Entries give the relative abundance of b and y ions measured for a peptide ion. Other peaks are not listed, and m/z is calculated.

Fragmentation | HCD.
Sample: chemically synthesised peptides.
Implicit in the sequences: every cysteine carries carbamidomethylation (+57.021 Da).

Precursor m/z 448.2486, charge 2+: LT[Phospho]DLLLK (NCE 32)
147.113 69 y1
260.197 100 y2
295.105 5 b2
373.281 56 y3
410.132 13 b3
486.365 62 y4
523.216 9 b4
601.392 60 y5
782.406 6 y6

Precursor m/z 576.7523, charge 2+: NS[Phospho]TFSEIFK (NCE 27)
147.113 28 y1
282.049 24 b2
294.181 49 y2
383.096 2 b3
385.708 7 y6 2+
407.265 20 y3
436.232 2 y7 2+
530.165 2 b4
536.308 15 y4
623.340 74 y5
770.408 100 y6
871.456 47 y7
1038.454 7 y8

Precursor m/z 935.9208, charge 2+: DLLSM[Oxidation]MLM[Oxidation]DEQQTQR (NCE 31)
175.119 37 y1
229.118 96 b2
303.178 29 y2
342.202 37 b3
404.225 59 y3
429.234 19 b4
532.284 46 y4
576.270 15 b5
582.769 5 y9 2+
648.290 4 y10 2+
660.342 52 y5
707.310 20 b6
721.807 5 y11 2+
765.323 12 y12 2+
789.385 53 y6
820.394 12 b7
904.412 100 y7
1051.447 98 y8
1164.531 67 y9
1295.572 57 y10
1442.607 12 y11
1529.639 19 y12

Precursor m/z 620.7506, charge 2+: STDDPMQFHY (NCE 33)
182.081 5 y1
189.087 43 b2
304.114 10 b3
319.140 48 y2
411.684 20 y6 2+
419.141 11 b4
466.208 24 y3
469.197 2 y7 2+
577.235 10 y9 2+
594.267 16 y4
647.234 2 b6
725.308 14 y5
822.360 100 y6
937.387 16 y7
1052.414 31 y8

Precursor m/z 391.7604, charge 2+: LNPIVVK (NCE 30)
147.113 11 y1
228.134 29 b2
246.181 15 y2
278.197 31 y5 2+
325.187 5 b3
335.218 2 y6 2+
345.250 23 y3
458.334 6 y4
555.386 100 y5
669.429 15 y6

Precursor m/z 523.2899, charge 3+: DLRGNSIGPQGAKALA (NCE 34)
203.139 12 y2
229.118 9 b2
322.162 10 b6 2+
329.698 1 y7 2+
378.224 65 y8 2+
385.219 9 b3
402.271 13 y4
406.735 15 y9 2+
463.277 1 y10 2+
473.308 5 y5
530.330 43 y6
548.281 4 b11 2+
556.284 13 b5
592.325 6 y13 2+
643.316 100 b6
658.388 13 y7
670.376 6 y14 2+
683.365 17 b14 2+
739.907 2 b15 2+
755.441 14 y8
756.400 48 b7
812.462 20 y9
813.421 61 b8
1038.533 2 b10
1166.591 4 b12

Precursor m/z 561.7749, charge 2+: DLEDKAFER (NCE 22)
175.119 18 y1
229.118 41 b2
304.162 6 y2
325.685 5 y5 2+
358.161 15 b3
383.198 16 y6 2+
447.719 55 y7 2+
451.230 15 y3
473.188 19 b4
504.261 100 y8 2+
522.267 43 y4
601.283 6 b5
650.362 35 y5
672.320 8 b6
765.389 42 y6
819.388 4 b7
894.432 34 y7
948.431 13 b8